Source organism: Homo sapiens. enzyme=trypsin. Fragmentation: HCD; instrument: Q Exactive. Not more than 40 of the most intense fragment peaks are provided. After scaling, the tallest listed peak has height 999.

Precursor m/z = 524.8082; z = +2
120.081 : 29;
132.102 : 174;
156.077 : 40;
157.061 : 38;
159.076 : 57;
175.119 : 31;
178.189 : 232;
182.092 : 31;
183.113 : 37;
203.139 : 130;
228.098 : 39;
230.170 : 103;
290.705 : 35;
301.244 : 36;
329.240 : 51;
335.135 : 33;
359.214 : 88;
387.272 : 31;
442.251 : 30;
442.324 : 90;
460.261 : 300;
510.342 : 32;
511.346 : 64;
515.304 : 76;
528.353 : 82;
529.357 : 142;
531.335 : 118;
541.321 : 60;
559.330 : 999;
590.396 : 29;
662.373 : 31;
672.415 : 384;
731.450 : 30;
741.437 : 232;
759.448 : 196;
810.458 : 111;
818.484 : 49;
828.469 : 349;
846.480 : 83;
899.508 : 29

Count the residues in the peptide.
8 residues.

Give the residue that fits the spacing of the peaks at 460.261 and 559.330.
Gap: 99.069 | Match: valine (V) | Residue mass: 99.068

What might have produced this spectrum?
[TMT6plex]-ETVLSSAL [99%]

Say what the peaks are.
y1 at 132.102; y2 at 203.139; b1 at 359.214; b2 at 460.261; b3 at 559.330; b4 at 672.415; b5 at 759.448; b6 at 846.480; b2-H2O at 442.251; b3-H2O at 541.321; b5-H2O at 741.437; b6-H2O at 828.469; b7-H2O at 899.508; a3 at 531.335; a5 at 731.450; a6 at 818.484; internal-SA at 159.076; cleaved tag at 230.170